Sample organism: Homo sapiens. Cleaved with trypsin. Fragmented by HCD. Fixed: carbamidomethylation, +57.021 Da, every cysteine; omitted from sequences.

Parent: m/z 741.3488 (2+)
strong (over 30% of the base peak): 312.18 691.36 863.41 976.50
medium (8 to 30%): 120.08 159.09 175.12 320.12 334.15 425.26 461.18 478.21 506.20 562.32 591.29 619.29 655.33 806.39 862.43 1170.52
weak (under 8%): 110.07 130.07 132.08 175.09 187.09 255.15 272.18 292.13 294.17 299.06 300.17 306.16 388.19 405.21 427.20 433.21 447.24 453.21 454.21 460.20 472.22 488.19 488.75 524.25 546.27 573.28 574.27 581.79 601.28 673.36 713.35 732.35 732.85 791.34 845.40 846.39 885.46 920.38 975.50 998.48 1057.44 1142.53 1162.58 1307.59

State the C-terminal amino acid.
Arginine [R].

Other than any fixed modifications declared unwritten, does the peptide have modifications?
Yes. Modification(s): deamidation on N7.

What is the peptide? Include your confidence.
GDFWLGN[Deamidated]EHIHR, firm

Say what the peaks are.
175.12 -> y1 | 312.18 -> y2 | 425.26 -> y3 | 562.32 -> y4 | 691.36 -> y5 | 806.39 -> y6 | 863.41 -> y7 | 976.50 -> y8 | 488.75 -> y8++ | 1162.58 -> y9 | 581.79 -> y9++ | 655.33 -> y10++ | 320.12 -> b3 | 506.20 -> b4 | 619.29 -> b5 | 791.34 -> b7 | 920.38 -> b8 | 1057.44 -> b9 | 1170.52 -> b10 | 1307.59 -> b11 | 294.17 -> y2-H2O | 673.36 -> y5-H2O | 845.40 -> y7-H2O | 846.39 -> y7-NH3 | 573.28 -> y9-NH3++ | 488.19 -> b4-H2O | 601.28 -> b5-H2O | 292.13 -> a3 | 478.21 -> a4 | 591.29 -> a5 | 1142.53 -> a10 | 732.35 -> p-H2O++ | 272.18 -> internal WL-CO | 300.17 -> internal WL | 306.16 -> internal FW-CO | 334.15 -> internal FW | 447.24 -> internal FWL | 472.22 -> internal WLGN[Deamidated] | 110.07 -> Imm-H | 120.08 -> Imm-F | 159.09 -> Imm-W | 732.85 -> p-H2O++ isotope

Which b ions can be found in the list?
b3, b4, b5, b7, b8, b9, b10 and b11.

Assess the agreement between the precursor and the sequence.
The calculated m/z is 741.3497, so the error is -1.2 ppm.